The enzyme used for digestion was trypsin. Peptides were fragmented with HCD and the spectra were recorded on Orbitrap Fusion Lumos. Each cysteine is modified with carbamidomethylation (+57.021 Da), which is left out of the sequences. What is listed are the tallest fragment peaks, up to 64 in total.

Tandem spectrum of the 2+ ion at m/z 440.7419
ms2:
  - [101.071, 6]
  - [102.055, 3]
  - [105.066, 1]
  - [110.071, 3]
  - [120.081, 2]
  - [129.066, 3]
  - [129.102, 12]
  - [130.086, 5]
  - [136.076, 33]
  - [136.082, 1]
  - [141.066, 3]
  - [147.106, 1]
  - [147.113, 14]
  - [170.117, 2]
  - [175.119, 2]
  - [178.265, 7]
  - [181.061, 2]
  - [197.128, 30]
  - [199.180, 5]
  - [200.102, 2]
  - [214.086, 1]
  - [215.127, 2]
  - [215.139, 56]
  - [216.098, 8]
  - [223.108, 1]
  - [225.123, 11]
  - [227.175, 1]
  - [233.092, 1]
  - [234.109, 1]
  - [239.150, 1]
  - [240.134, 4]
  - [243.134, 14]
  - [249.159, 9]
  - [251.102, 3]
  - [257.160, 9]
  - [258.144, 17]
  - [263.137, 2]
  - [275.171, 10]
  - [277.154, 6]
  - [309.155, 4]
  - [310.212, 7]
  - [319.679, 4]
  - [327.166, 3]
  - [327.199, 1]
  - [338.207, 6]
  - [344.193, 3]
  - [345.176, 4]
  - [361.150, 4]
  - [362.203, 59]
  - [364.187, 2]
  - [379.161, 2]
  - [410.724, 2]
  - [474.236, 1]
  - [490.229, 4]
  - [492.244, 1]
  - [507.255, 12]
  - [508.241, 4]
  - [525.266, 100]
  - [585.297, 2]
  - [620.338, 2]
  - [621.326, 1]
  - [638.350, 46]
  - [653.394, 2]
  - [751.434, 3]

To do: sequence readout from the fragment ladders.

Neutral mass 879.469 Da (precursor m/z 440.7419, 2+).

y series, C-terminal residue first, counted from water plus a proton (19.018):
y1 147.113: +128.095 = K
y2 275.171: +128.058 = Q
y3 362.203: +87.032 = S
y4 525.266: +163.063 = Y
y5 638.350: +113.084 = L/I
y6 751.434: +113.084 = L/I
MH+ exceeds the last y ion by 129.04, corresponding to E

Record: peptide ELIYSQK, matched; mass 879.470 Da, calculated. The masses do not tell L from I, so that choice is not read from the ladders.

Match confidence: 0.99
Peak assignments:
  147.11 y1
  275.17 y2
  362.20 y3
  525.27 y4
  263.14 y4++
  638.35 y5
  319.68 y5++
  751.43 y6
  243.13 b2
  129.10 y1-H2O
  130.09 y1-NH3
  257.16 y2-H2O
  258.14 y2-NH3
  344.19 y3-H2O
  345.18 y3-NH3
  507.26 y4-H2O
  508.24 y4-NH3
  620.34 y5-H2O
  621.33 y5-NH3
  225.12 b2-H2O
  338.21 b3-H2O
  102.06 a1
  215.14 a2
  199.18 internal LI-CO
  216.10 internal SQ
  223.11 internal YS-CO
  227.18 internal LI
  233.09 internal YS-H2O
  249.16 internal IY-CO
  251.10 internal YS
  277.15 internal IY
  361.15 internal YSQ-H2O
  364.19 internal IYS
  379.16 internal YSQ
  492.24 internal IYSQ
  101.07 Imm-Q
  136.08 Imm-Y